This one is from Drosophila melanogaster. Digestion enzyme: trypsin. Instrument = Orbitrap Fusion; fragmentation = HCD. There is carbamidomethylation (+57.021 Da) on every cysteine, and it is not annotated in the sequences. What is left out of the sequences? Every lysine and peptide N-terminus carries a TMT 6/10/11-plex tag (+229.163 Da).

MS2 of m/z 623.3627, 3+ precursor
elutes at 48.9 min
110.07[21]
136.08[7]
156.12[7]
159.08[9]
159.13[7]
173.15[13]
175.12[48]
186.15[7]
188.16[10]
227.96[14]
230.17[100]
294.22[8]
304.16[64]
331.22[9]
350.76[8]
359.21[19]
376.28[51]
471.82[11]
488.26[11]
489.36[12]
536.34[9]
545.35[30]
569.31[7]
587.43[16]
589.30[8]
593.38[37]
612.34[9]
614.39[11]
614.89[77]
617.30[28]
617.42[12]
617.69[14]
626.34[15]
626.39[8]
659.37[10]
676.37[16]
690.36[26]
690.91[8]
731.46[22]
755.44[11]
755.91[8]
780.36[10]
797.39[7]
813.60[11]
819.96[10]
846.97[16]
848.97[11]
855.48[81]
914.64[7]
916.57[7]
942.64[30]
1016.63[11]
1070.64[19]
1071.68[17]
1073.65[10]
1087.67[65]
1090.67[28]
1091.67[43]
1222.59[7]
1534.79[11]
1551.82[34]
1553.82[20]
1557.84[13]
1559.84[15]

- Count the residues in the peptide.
  It contains 9 residues.

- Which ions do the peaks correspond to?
  y1 at 376.28 | y2 at 489.36 | y3 at 617.42 | y4 at 731.46 | y6²⁺ at 626.39 | y7²⁺ at 690.91 | y8²⁺ at 755.44 | b1 at 359.21 | b2 at 488.26 | b3 at 617.30 | b4 at 780.36 | b5²⁺ at 569.31 | b6²⁺ at 626.34 | b7²⁺ at 690.36 | y5-NH3²⁺ at 536.34 | a1 at 331.22 | a3 at 589.30 | precursor-NH3³⁺ at 617.69 | Y immonium at 136.08 | tag ion at 230.17

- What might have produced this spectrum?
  {"EEEYKNQIK": "very high"}